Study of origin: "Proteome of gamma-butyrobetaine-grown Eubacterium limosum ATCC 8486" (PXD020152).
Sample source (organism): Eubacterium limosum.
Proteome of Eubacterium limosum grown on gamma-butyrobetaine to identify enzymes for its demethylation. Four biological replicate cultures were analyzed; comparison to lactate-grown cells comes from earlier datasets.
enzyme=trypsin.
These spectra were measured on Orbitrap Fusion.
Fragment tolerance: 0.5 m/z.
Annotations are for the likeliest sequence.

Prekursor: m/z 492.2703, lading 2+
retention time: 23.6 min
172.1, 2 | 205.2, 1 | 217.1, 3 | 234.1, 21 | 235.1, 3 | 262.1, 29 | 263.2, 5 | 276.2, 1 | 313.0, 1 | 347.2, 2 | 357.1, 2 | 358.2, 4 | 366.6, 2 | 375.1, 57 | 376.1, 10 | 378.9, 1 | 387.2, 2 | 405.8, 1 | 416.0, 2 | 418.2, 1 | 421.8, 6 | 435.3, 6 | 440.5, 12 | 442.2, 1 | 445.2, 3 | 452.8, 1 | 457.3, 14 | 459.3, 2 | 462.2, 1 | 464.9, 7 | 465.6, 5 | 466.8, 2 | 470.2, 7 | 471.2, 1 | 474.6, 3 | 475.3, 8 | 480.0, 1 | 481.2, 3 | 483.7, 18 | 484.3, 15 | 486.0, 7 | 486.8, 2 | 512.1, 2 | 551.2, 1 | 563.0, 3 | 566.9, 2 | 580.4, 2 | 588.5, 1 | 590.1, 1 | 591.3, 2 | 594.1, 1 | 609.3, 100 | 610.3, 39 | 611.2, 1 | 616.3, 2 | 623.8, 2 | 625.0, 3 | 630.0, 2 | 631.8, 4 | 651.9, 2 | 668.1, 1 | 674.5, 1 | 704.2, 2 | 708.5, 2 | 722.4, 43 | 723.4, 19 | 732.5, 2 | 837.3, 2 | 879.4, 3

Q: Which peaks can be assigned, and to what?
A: 609.3 -> y5; 722.4 -> y6 +I; 435.3 -> y7(2+) +F; 262.1 -> b2 +NF; 234.1 -> a2; 375.1 -> y3 or b3; 610.3 -> y5 13C; 723.4 -> y6 13C

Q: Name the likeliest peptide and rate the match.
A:
  NFIPHVEK (secure, 99%)

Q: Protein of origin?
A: Elongation factor G (fusA, A0AAC9QUZ2), residues 532 to 539.